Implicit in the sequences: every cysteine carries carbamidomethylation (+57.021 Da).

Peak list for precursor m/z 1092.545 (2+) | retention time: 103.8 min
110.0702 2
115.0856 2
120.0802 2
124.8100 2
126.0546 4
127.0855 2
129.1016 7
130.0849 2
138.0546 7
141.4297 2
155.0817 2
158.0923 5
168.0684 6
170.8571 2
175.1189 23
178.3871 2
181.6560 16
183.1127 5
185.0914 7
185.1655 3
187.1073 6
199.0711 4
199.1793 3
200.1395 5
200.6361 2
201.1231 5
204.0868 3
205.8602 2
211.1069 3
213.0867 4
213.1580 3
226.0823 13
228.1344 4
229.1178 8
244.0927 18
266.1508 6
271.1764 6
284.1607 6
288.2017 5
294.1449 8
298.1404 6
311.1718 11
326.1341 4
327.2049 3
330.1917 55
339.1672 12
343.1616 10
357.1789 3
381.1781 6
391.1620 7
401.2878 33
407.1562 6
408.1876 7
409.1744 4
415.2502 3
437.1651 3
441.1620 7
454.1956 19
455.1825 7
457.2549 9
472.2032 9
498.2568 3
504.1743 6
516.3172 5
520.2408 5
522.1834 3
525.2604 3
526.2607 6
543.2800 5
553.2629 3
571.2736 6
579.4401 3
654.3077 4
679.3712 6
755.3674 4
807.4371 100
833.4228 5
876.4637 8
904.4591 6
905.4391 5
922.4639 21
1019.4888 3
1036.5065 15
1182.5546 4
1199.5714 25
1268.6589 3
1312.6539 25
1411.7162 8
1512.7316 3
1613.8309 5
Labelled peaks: y1 = 175.1189, y2 = 288.2017, y3 = 401.2878, y4 = 516.3172, y5 = 679.3712, y7 = 807.4371, y8 = 922.4639, y9 = 1036.5065, y10 = 1199.5714, y11 = 1312.6539, y12 = 1411.7162, y14 = 1613.8309, b2 = 244.0927, b3 = 357.1789, b4 = 472.2032, b5 = 571.2736, y1-NH3 = 158.0923, y2-NH3 = 271.1764, y8-H2O = 904.4591, y8-NH3 = 905.4391, y9-NH3 = 1019.4888, y10-NH3 = 1182.5546, b2-H2O = 226.0823, b3-H2O = 339.1672, b4-H2O = 454.1956, b4-NH3 = 455.1825, b5-H2O = 553.2629, b6-H2O = 654.3077, a5 = 543.2800, internal VT-H2O = 183.1127, internal VI-CO = 185.1655, internal NL-CO = 200.1395, internal VT = 201.1231, internal VI = 213.1580, internal NL = 228.1344, internal LD = 229.1178, internal NLD = 343.1616, internal N(deam)GAY = 407.1562
Proposed peptide: ENLDVTTVIYNN(deam)GAYDILR
Posterior probability: 99%
Runners-up: none close
PTMs: deamidation on N12
Matched intensity: 61%
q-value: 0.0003
Protein: Putative acetolactate synthase large subunit IlvX (ilvX, O53554)
Protein positions: 423-441
Measured neutral mass: 2183.075 Da
Residues the ladder does not order: E1-N2, G13-A14

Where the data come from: The sample was taken from Mycobacterium tuberculosis H37Rv. Protease: trypsin. Instrument for these spectra: Orbitrap Eclipse.